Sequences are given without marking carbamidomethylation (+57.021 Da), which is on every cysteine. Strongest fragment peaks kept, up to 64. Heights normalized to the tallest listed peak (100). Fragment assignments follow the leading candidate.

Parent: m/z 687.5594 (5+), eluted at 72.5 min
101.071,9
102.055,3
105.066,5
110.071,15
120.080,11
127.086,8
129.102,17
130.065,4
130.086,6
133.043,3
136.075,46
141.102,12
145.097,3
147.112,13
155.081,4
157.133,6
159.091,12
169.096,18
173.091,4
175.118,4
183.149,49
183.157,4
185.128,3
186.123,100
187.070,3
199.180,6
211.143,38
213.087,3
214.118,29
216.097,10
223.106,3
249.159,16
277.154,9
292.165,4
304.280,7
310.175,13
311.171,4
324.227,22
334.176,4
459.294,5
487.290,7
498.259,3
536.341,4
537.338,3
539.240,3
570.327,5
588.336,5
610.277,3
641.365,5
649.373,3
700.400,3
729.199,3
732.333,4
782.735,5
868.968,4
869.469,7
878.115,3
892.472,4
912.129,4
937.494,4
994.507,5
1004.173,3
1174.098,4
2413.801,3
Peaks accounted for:
147.112  y1 +K
310.175  y2 +Y
536.341  y4 +LI
868.968  y15^2
937.494  y16^2 +H
782.735  y20^3
878.115  y23^3 +ASQ
214.118  b2 +NV
311.171  b3 +P
537.338  b5 +IL
700.400  b6 +Y
1004.173  b27^3
129.102  y1-H2O
130.086  y1-NH3
292.165  y2-H2O
186.123  a2
145.097  internal-TA-CO
155.081  internal-TA-H2O
173.091  internal-TA
183.149  internal-PI-CO
211.143  internal-PI
213.087  internal-PD
216.097  internal-SQ
249.159  internal-LY-CO
277.154  internal-LY
324.227  internal-PIL
487.290  internal-PILY
539.240  internal-CLQH
588.336  internal-PILYT
101.071  Q immonium
110.071  H immonium
133.043  C(cam) immonium
136.075  Y immonium
869.469  y15^2 M+1
Candidates:
* NVPILYTASQACLQHPDVAAYKANRDLIYK selected as M+1 (prob. 0.70)
* NVPILYTASQACLQ(deam)HPDVAAYKANRDLIYK (prob. 0.15)
Deamidation and a 13C precursor both add about 1 Da.
Protein: Catenin alpha-1 (CTNNA1, P35221)
Organism: Homo sapiens

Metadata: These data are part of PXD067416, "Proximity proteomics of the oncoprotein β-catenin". The sample is from Homo sapiens. The sample: strain: HEK293T; material: cells, streptavidin pull-down of biotinylated proteins; treatment: biotin; dose: 500 µM biotin; time: 3 h biotin labelling; medium: DMEM with 10% fetal bovine serum. Protease used: trypsin. The mass spectrometer used was LTQ Orbitrap Velos, with HCD as the fragmentation method.